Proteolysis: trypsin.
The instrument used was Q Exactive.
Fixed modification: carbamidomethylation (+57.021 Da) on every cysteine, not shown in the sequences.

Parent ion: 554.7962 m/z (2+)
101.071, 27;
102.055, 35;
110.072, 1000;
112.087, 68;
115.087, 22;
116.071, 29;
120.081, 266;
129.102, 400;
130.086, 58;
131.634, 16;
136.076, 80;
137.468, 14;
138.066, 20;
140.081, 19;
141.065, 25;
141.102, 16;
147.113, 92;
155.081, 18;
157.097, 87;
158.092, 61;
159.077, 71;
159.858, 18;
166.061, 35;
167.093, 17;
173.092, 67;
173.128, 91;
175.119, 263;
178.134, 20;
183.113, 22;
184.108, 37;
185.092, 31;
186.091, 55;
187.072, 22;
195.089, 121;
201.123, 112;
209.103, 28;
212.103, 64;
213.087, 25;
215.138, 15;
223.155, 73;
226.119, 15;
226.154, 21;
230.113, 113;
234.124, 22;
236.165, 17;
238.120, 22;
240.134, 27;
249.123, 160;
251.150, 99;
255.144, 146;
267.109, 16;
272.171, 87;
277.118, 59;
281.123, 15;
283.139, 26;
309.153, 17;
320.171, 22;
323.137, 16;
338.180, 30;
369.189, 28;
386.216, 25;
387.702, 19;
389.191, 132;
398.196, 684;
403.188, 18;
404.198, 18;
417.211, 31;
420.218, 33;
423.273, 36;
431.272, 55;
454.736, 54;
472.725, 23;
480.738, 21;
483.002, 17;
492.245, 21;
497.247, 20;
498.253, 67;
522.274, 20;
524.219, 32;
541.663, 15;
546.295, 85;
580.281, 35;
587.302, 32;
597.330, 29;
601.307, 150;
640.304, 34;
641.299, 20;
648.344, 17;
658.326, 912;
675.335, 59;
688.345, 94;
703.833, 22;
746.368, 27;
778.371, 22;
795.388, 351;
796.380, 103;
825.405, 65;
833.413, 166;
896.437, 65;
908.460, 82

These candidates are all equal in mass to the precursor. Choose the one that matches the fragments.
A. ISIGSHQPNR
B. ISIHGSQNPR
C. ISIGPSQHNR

B fits best. Ion matches (b and y): 8 for A, 11 for B and 8 for C.

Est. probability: 99%
Peaks accounted for: {"101.07": "Q immonium", "110.07": "H immonium", "112.09": "R-NH3 immonium", "158.09": "y(1)-NH3", "167.09": "int(HG-CO)", "173.13": "a(2)", "175.12": "y(1)", "183.11": "b(2)-H2O", "184.11": "int(NP-CO)", "195.09": "int(HG)", "201.12": "b(2)", "212.10": "int(NP)", "223.16": "int(IH-CO)", "251.15": "int(IH)", "255.14": "y(2)-NH3", "272.17": "y(2)", "320.17": "int(SIH-H2O)", "338.18": "int(SIH)", "369.19": "y(3)-NH3", "386.22": "y(3)", "389.19": "y(7)-H2O²⁺", "398.20": "y(7)²⁺", "454.74": "y(8)²⁺", "497.25": "y(4)-NH3", "498.25": "y(9)²⁺", "601.31": "y(5)", "641.30": "y(6)-NH3", "658.33": "y(6)", "795.39": "y(7)", "908.46": "y(8)"}